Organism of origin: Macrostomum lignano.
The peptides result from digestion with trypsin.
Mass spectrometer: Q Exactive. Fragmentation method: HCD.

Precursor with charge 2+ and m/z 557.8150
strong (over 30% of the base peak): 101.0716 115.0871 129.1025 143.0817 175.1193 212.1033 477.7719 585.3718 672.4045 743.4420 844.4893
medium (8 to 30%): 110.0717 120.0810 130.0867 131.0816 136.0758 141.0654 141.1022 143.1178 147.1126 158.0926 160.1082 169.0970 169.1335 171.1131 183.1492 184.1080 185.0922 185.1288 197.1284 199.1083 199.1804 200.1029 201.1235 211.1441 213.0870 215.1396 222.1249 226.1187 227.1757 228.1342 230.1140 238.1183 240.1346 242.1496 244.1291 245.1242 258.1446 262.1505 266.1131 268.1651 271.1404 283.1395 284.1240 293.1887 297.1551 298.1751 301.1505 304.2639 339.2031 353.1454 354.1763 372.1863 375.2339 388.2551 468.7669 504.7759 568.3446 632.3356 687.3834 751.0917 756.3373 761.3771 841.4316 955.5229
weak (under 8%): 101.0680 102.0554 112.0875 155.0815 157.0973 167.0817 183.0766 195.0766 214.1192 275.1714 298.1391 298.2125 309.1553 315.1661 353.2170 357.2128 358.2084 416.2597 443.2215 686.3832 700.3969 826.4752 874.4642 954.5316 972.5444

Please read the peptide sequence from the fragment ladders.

The precursor, m/z 557.8150 with charge state 2+, has neutral mass 1113.615 Da.

y ions: C-terminus first, starting mass water plus a proton (19.018):
y1 175.1193: +156.1015 = R
y2 262.1505: +87.0312 = S
y3 375.2339: +113.0834 = L/I
y5 585.3718: +210.1379 = a gap that may be L/I + P (this step gives no order)
y6 672.4045: +87.0327 = S
y7 743.4420: +71.0375 = A
y8 844.4893: +101.0473 = T
y9 972.5444: +128.0551 = Q
MH+ - last y ion: 142.08 = possibly A + A

For the b series, read from the N-terminus and start from a proton (1.007):
b2 143.0817: +142.0744 = possibly A + A
b3 271.1404: +128.0587 = Q
b4 372.1863: +101.0459 = T
b5 443.2215: +71.0352 = A

What the steps support is [gap 142.0744]QTAS[gap 210.1379]LSR; they leave the rest open. Leu and Ile weigh the same, so both are written L.

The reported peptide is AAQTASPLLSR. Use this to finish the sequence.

142.0744 = AA (calculated 142.074)
210.1379 = PL (calculated 210.137)
The whole peptide comes to 1113.614 Da, against 1113.615 measured.

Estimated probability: 99%
Annotated peaks: 101.0716 imm Q; 743.4420 y7; 672.4045 y6; 844.4893 y8; 585.3718 y5; 115.0871 a2; 175.1193 y1; 143.0817 b2; 212.1033 internal QT-H2O; 477.7719 y9-H2O++; 185.0922 internal SP; 200.1029 internal AQ; 230.1140 internal QT; 262.1505 y2; 375.2339 y3; 271.1404 b3; 354.1763 b4-H2O; 298.1751 internal SPL; 955.5229 y9-NH3; 293.1887 y5++; 211.1441 internal PL; 183.1492 internal PL-CO; 199.1804 internal LL-CO; 158.0926 y1-NH3; 372.1863 b4; 568.3446 y5-NH3; 301.1505 internal AQT; 201.1235 internal LS; 227.1757 internal LL; 245.1242 y2-NH3; 283.1395 internal AQT-H2O; 112.0875 imm R-NH3; 826.4752 y8-H2O; 972.5444 y9; 157.0973 internal SP-CO; 167.0817 internal SP-H2O; 954.5316 y9-H2O; 443.2215 b5; 358.2084 y3-NH3